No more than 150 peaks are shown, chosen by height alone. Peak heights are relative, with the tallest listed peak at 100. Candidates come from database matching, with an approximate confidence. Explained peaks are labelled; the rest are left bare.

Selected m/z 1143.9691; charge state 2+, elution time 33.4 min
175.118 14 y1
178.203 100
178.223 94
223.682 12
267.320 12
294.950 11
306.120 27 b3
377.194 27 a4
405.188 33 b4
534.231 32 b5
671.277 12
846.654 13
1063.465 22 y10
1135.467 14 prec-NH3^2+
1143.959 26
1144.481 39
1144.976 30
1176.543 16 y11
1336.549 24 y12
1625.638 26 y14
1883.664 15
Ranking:
  [Gln->pyro-Glu]-QGHVEQC[Carbamidomethyl]EC[Carbamidomethyl]LGGQAQC[Carbamidomethyl]EGTR (probable)
Formula: C88H139N31O35S3
Precursor mass error: +1.1 ppm
Explained intensity: 39%
Precursor neutral mass: 2285.924 Da
Order not fixed by the main ion series: Q1-H3, C7-E8, G11-T19

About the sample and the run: Material from Macaca mulatta was analysed. The digest was prepared with trypsin. MS/MS on Orbitrap Fusion Lumos, fragmentation by HCD.